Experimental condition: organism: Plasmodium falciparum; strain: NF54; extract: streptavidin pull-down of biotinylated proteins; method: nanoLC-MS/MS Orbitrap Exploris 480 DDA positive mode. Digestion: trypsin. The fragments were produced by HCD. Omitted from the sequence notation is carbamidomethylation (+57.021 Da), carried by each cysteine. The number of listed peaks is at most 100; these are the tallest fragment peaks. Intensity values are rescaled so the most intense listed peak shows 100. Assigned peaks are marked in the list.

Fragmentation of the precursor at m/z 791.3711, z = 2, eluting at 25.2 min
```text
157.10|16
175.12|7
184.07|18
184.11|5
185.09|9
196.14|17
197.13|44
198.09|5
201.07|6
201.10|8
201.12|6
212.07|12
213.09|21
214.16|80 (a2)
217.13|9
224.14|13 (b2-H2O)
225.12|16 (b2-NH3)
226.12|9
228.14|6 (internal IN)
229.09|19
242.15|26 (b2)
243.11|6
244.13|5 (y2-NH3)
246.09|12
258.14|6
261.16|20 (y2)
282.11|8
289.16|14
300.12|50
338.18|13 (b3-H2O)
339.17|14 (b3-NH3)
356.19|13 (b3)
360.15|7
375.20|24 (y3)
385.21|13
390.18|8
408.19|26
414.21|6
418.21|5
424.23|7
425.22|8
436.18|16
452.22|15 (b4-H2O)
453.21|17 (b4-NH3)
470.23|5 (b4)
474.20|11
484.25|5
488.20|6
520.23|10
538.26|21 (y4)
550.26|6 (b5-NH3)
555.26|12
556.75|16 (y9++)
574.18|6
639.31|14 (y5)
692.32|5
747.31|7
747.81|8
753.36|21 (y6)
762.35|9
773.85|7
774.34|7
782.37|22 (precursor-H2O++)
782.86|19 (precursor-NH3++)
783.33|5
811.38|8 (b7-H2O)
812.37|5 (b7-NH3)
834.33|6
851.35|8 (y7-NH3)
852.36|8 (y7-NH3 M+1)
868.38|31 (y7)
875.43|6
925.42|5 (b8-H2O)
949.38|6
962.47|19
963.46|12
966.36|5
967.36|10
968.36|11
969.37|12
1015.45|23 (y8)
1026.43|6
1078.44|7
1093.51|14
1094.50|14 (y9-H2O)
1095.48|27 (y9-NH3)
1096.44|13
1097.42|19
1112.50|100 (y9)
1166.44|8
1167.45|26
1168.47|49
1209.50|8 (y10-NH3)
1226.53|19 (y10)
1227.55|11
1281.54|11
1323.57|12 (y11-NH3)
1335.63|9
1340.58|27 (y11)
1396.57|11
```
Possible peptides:
#1 QINNPFDNTYNNK [0.99]
PTMs: none; Formula: C68H100N20O24; Theoretical neutral mass: 1580.7219 Da; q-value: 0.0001